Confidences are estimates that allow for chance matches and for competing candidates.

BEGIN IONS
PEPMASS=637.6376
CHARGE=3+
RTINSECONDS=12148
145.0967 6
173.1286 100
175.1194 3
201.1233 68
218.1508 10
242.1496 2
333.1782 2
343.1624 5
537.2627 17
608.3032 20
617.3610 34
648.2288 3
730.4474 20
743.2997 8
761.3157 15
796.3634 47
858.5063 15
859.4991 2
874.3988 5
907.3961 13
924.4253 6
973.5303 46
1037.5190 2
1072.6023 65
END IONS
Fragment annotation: {"y2 +AK": 218.15, "y3 +D": 333.18, "y5 +GF": 537.26, "y6 +A": 608.30, "y8 +GM": 796.36, "y9 +Q": 924.43, "y10 +L": 1037.52, "b6": 648.23, "b7 +L": 761.32, "b8 +L": 874.40, "y2-NH3": 201.12, "y9-NH3": 907.40, "b7-H2O": 743.30, "a2": 145.10, "LQ internal": 242.15}
Match: TAEDC[Carbamidomethyl]ALLLQGMAGFDAK
Conf.: 99%
Modified residues: carbamidomethylation on C5
Precursor mass error: -0.2 ppm
Backbone bonds with an ion: 9 of 17
From protein: Glutamyl-tRNA(Gln) amidotransferase subunit A (gatA, Q88PB9)
Location: 216-233
Species: Pseudomonas putida
Neutral mass: 1909.891 Da
Probably mixed in: TVVDQLSEILR/2 at m/z 636.86, with y1 175.12, y5 617.36, y6 730.45, y7 858.51, y8 973.53, y9 1072.60

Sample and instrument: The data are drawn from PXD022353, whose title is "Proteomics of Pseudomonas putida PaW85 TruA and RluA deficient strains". This one is from Pseudomonas putida KT2440. Conditions of this sample: strain: PaW85 (KT2440 isogenic); material: whole cells; genotype: truA deletion; medium: M9 glucose + casamino acids; time: mid-log phase. Protease: trypsin. What were the spectra measured on? LTQ Orbitrap XL.